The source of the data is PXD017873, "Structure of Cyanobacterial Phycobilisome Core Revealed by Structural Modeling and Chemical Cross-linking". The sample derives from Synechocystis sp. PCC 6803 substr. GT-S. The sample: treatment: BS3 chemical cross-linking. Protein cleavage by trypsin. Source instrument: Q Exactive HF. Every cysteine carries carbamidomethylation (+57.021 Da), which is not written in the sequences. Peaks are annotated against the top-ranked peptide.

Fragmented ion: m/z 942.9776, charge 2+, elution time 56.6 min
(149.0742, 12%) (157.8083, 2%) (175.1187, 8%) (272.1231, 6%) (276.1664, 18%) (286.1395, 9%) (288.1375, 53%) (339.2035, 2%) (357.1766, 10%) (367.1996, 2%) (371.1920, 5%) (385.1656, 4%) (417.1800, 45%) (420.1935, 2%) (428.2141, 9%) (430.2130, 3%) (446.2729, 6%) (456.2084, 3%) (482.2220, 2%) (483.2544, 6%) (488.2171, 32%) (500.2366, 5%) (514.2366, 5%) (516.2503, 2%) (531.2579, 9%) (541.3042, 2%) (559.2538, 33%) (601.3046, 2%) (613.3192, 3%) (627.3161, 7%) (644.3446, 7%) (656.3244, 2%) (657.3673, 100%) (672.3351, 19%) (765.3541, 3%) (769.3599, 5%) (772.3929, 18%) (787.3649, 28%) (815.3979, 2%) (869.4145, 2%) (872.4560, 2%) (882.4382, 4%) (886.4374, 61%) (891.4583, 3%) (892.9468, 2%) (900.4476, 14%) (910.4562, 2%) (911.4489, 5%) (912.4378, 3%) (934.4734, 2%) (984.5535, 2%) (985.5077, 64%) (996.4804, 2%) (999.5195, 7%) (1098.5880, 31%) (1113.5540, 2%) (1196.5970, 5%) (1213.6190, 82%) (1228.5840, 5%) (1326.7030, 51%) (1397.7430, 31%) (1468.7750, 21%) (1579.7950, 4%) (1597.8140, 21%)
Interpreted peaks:
  175.1187 y(1)
  272.1231 internal EAA
  276.1664 y(2)
  286.1395 internal K[Formyl]E
  288.1375 b(2)
  357.1766 internal K[Formyl]EA
  371.1920 internal AALD
  417.1800 b(3)
  428.2141 internal K[Formyl]EAA
  446.2729 y(4)
  483.2544 internal PNGIT
  488.2171 b(4)
  531.2579 a(5)
  559.2538 b(5)
  644.3446 a(6)
  657.3673 y(6)
  672.3351 b(6)
  769.3599 b(7)-H2O
  772.3929 y(7)
  787.3649 b(7)
  869.4145 y(8)-NH3
  872.4560 a(8)
  882.4382 b(8)-H2O
  886.4374 y(8)
  900.4476 b(8)
  934.4734 p-NH3^2
  985.5077 y(9)
  999.5195 b(9)
  1098.5880 y(10)
  1113.5540 b(10)
  1196.5970 y(11)-NH3
  1213.6190 y(11)
  1228.5840 b(11)
  1326.7030 y(12)
  1397.7430 y(13)
  1468.7750 y(14)
  1579.7950 y(15)-H2O
  1597.8140 y(15)
Peptide call: MK[Formyl]EAALDIVNDPNGITR
P(correct): 70%
Not ruled out: [Formyl]-MKEAALDIVNDPNGITR - 20%
The peaks do not settle the modification site.
Neutral mass: 1883.941 Da